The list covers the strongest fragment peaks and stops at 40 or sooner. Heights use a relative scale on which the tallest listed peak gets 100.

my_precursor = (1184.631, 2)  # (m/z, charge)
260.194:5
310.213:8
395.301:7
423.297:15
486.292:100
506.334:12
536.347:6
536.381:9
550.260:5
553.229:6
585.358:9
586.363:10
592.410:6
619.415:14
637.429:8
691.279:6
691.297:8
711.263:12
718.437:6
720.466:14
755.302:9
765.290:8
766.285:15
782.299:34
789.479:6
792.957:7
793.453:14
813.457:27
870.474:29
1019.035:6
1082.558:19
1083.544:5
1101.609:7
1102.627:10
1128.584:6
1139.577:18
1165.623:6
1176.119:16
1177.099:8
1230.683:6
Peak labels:
ion	m/z
y2+ +LK	260.194
y4+ +PE	486.292
y5+ +V	585.358
y7+ +PM	813.457
y8+ +G	870.474
y10+ +PN(+0.98)	1082.558
y11+ +G	1139.577
b3+ +LPV	310.213
b4+ +I	423.297
b5+ +L	536.381
b6+ +T	637.429
b10+	1101.609
b6-H2O+	619.415
b7-H2O+	720.466
a4+	395.301
parent-NH3++	1176.119
Matches:
* LPVILTTSFEQGPN(+0.98)GPMVPELK 70%
* LPVILTTSFEQGPN(+0.98)GPMVPEIK 30%

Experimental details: The sample originates from Adineta vaga. The sample: material: whole animal soluble protein extract. For digestion, trypsin was used. Instrument of acquisition: timsTOF Pro.